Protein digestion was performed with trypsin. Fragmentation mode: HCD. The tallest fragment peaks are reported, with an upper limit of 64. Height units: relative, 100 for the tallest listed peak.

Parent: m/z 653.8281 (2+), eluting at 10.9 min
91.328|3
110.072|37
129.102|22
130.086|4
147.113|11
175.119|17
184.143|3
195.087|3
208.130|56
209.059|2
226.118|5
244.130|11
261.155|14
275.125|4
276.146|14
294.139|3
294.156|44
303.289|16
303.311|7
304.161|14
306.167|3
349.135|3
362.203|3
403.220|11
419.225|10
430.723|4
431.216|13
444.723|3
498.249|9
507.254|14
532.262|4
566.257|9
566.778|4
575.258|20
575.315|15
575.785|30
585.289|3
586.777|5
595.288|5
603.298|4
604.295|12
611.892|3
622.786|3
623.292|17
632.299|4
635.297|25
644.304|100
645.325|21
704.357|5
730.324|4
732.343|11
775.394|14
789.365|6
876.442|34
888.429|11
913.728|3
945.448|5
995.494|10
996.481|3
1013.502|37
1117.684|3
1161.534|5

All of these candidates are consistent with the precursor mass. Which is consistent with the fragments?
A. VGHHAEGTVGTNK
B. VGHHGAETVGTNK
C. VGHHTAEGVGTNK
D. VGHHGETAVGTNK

VGHHTAEGVGTNK, listed as C. How many b and y ions match? 15 for A, 15 for B, 21 for C and 15 for D.

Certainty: 99%
Interpreted peaks: 294.156 [b3] | 110.072 [H immonium] | 1013.502 [y10] | 876.442 [y9] | 575.785 [y11++] | 129.102 [a2] | 575.315 [y6] | 507.254 [y10++] | 775.394 [y8] | 276.146 [b3-H2O] | 261.155 [y2] | 431.216 [b4] | 604.295 [y12++] | 403.220 [a4] | 732.343 [b7] | 888.429 [b9] | 147.113 [y1] | 244.130 [y2-NH3] | 419.225 [y4] | 995.494 [y10-H2O] | 498.249 [y10-H2O++] | 789.365 [b8] | 945.448 [b10] | 704.357 [y7] | 595.288 [y12-H2O++] | 532.262 [b5] | 275.125 [int. HH] | 566.778 [y11-H2O++] | 130.086 [y1-NH3] | 603.298 [b6] | 996.481 [y10-NH3] | 362.203 [y3] | 444.723 [b9++] | 585.289 [b6-H2O] | 195.087 [int. GH]